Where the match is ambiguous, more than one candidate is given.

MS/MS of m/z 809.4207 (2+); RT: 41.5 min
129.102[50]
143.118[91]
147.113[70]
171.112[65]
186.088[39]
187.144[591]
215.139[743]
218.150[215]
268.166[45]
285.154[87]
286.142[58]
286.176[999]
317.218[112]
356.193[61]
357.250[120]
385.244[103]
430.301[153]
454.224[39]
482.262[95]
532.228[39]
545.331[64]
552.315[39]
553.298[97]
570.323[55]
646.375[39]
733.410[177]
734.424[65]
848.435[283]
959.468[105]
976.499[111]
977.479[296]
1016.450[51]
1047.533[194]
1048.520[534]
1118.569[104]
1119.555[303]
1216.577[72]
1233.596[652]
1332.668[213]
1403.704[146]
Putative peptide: TLAVNAAQ(+0.98)DSTDLVAK
Probability correct: 0.99
Other possibilities: none found
Modified residues: deamidation on Q8; Precursor error: +0.7 ppm; Bond coverage: 14 of 15; Protein match: T-complex protein 1 subunit alpha (TCP1, P17987); Residues whose order the peaks leave open: T1-L2
Annotation: b3 at 286.176, b2 at 215.139, y12 at 1233.596, a2 at 187.144, y10 at 1048.520, y11 at 1119.555, y9 at 977.479, y8 at 848.435, y2 at 218.150, y13 at 1332.668, y7 at 733.410, y4 at 430.301, y14 at 1403.704, a4 at 357.250, y3 at 317.218, y9-H2O at 959.468, b4 at 385.244, b6-NH3 at 553.298, b5-NH3 at 482.262, internal AV-CO at 143.118, internal AVN at 285.154, y12-NH3 at 1216.577, y1 at 147.113, internal AV at 171.112, y5 at 545.331, internal AVNA at 356.193, b6 at 570.323, y1-H2O at 129.102, b3-H2O at 268.166, y6 at 646.375, b6-H2O at 552.315, internal NA at 186.088

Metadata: Sample source (organism): Homo sapiens. Dissociation method: HCD.